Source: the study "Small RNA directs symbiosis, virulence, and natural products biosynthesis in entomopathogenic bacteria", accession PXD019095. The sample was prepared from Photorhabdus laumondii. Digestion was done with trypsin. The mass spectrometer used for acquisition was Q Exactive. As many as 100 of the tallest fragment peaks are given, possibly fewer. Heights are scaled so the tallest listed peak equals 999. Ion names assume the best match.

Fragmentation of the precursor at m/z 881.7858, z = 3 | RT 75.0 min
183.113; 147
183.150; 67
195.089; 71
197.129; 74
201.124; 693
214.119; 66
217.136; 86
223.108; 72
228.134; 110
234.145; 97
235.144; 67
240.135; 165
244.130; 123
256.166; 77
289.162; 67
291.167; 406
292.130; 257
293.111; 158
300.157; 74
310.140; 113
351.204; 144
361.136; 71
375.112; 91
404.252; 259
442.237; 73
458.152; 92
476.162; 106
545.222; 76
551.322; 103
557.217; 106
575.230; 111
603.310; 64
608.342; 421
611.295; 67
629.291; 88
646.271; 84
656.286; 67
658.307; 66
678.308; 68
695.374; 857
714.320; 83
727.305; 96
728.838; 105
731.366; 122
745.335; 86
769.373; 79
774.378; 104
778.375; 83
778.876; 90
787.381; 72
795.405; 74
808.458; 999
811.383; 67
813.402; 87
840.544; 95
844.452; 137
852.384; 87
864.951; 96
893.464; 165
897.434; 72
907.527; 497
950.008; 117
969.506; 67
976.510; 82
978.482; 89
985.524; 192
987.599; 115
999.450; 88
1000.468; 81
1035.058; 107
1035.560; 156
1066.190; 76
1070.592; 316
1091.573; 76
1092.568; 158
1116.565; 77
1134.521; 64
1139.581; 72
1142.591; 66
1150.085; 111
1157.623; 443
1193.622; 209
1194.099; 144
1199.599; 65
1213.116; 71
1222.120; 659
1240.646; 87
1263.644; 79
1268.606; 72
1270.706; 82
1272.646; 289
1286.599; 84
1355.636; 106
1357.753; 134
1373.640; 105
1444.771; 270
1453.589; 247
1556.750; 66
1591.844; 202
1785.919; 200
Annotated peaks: 234.145 [y2 +SK] | 291.167 [y3 +G] | 404.252 [y4 +I] | 551.322 [y5 +F] | 608.342 [y6 +G] | 695.374 [y7 +S] | 808.458 [y8 +L] | 907.527 [y9 +V] | 1070.592 [y10 +Y] | 1157.623 [y11 +S] | 1270.706 [y12 +L] | 1357.753 [y13 +S] | 1444.771 [y14 +S] | 1591.844 [y15 +F] | 864.951 [y16²⁺ +H] | 1785.919 [y17 +G] | 893.464 [y17²⁺] | 950.008 [y18²⁺ +I] | 985.524 [y19²⁺ +A] | 1035.058 [y20²⁺ +V] | 1092.568 [y21²⁺ +D] | 1150.085 [y22²⁺ +D] | 1222.120 [y24²⁺ +GS] | 1272.646 [y25²⁺ +T] | 201.124 [b2 +VT] | 575.230 [b6] | 745.335 [b8 +VA] | 1286.599 [b13] | 1373.640 [b14 +S] | 787.381 [b16²⁺ +LS] | 976.510 [y19-H2O²⁺] | 1213.116 [y24-H2O²⁺] | 1263.644 [y25-H2O²⁺] | 183.113 [b2-H2O] | 240.135 [b3-H2O] | 557.217 [b6-H2O] | 656.286 [b7-H2O] | 897.434 [b10-H2O] | 1268.606 [b13-H2O] | 1355.636 [b14-H2O] | 778.375 [b16-H2O²⁺] | 195.089 [internal-GH] | 292.130 [internal-SGF] | 361.136 [internal-TGSD] | 375.112 [internal-GSDD] | 778.876 [b16-H2O²⁺+i] | 1035.560 [y20²⁺+i]
Likeliest peptide: VTGSDDVAIGHFSSLSYVLSGFIGSK (0.99)
Elemental formula: C119H183N29O39 | Monoisotopic mass: 2642.3228 Da | Precursor mass error: +4.8 ppm | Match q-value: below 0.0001 | Protein match: Ascorbate-specific PTS system EIIC component (GPY51_04550, A0A6L9JK69) | Protein positions: 174-199 | Measured neutral mass: 2642.336 Da | Stretches of unproven order: G3-S4, S25-K26